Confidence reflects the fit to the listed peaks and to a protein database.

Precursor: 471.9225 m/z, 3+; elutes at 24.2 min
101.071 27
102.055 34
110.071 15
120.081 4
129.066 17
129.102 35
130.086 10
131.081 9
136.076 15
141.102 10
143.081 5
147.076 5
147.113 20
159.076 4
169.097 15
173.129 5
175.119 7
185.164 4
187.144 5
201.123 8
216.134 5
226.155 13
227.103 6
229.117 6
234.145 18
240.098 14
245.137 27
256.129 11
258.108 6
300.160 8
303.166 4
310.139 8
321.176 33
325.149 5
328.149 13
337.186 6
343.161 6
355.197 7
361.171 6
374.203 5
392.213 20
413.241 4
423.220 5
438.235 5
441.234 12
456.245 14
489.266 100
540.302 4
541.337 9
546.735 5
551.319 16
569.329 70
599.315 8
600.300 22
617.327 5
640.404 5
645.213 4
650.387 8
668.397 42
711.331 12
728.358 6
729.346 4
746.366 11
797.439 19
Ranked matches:
  KPETIVEQPASSK	0.99
Chemical formula: C61H104N16O22
Intensity explained: 85%
Backbone bonds with an ion: 11 of 12
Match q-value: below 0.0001
Protein: Otefin (Ote, P20240)
Species: Drosophila melanogaster
Precursor neutral mass: 1412.746 Da
Annotated peaks: {"y(1)": 147.113, "y(2)": 234.145, "y(3)": 321.176, "y(4)": 392.213, "y(5)": 489.266, "y(5)^2+": 245.137, "y(6)": 617.327, "y(7)": 746.366, "y(8)^2+": 423.220, "b(2)": 226.155, "b(3)": 355.197, "b(4)": 456.245, "b(5)": 569.329, "b(6)": 668.397, "b(7)": 797.439, "y(1)-18": 129.102, "y(1)-17": 130.086, "y(2)-18": 216.134, "y(3)-18": 303.166, "y(4)-18": 374.203, "y(6)-18": 599.315, "y(6)-17": 600.300, "y(6)-18^2+": 300.160, "y(7)-18": 728.358, "y(7)-17": 729.346, "b(3)-18": 337.186, "b(3)-18^2+": 169.097, "b(4)-18": 438.235, "b(5)-18": 551.319, "b(6)-18": 650.387, "a(5)": 541.337, "a(6)": 640.404, "int AS-28": 131.081, "int AS": 159.076, "int VE-28": 201.123, "int PE": 227.103, "int VE": 229.117, "int EQ-18": 240.098, "int PAS": 256.129, "int EQ": 258.108, "int PET-18": 310.139, "int PET": 328.149, "int PASS": 343.161, "int PETI": 441.234, "int PETIV": 540.302, "imm(Q)": 101.071, "imm(E)": 102.055}

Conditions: Sample source (organism): Drosophila melanogaster. The proteins were cleaved with trypsin. MS/MS on Q Exactive, fragmentation by HCD.